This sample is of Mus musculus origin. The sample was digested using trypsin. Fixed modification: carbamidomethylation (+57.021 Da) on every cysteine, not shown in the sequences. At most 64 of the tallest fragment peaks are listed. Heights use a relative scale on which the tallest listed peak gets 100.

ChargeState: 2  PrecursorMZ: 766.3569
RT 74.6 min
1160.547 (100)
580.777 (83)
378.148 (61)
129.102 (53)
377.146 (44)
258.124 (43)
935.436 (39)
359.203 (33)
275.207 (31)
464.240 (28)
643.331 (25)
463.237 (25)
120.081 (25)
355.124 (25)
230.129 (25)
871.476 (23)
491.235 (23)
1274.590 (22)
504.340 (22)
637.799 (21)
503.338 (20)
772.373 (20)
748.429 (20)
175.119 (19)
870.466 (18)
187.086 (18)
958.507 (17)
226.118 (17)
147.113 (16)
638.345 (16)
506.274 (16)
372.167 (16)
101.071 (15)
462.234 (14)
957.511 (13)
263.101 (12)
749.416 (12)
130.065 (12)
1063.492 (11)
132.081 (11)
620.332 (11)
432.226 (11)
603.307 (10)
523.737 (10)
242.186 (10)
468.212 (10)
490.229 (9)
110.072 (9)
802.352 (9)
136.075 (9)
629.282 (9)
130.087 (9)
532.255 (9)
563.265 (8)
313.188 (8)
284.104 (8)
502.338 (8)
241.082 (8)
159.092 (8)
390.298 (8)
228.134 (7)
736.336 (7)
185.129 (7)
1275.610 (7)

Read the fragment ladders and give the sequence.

Charge 2+ and m/z 766.3569 put the neutral mass of the precursor at 1530.699 Da.

The y series goes from the C-terminus, and its starting value is water plus a proton (19.018):
y1 175.119: +156.101 = R
y3 359.203: +184.084 = a mass that would fit P + S
y4 506.274: +147.071 = F
y5 643.331: +137.057 = H
y6 772.373: +129.042 = E
y7 935.436: +163.063 = Y
y8 1063.492: +128.056 = Q
y9 1160.547: +97.055 = P
y10 1274.590: +114.043 = N
Interval from the last y ion to the full peptide (MH+): 257.12 = a mass that would fit A + W, or E + Q

The b series is read from the N-terminus and starts from a proton (1.007):
b2 258.124: +257.117 = a mass that would fit A + W, or E + Q
b3 372.167: +114.043 = N

Result: <257.117>NPQYEHF<184.084>R, incomplete where a mass is shown.

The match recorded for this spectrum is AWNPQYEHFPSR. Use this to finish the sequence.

AW accounts for the 257.117 gap (calc. 257.116).
PS accounts for the 184.084 gap (calc. 184.085).
Total: 1530.700 Da calculated, 1530.699 Da from the precursor.

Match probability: 0.99
Fragment matches:
y(1)	175.119
y(3)	359.203
y(4)	506.274
y(5)	643.331
y(6)	772.373
y(7)	935.436
y(8)	1063.492
y(8)^2+	532.255
y(9)	1160.547
y(9)^2+	580.777
y(10)	1274.590
y(10)^2+	637.799
b(2)	258.124
b(3)	372.167
y(8)-17^2+	523.737
y(10)-17^2+	629.282
a(2)	230.129
int(PQ)	226.118
int(PQYEHF)	802.352
Q immonium	101.071
H immonium	110.072
F immonium	120.081
Y immonium	136.075
W immonium	159.092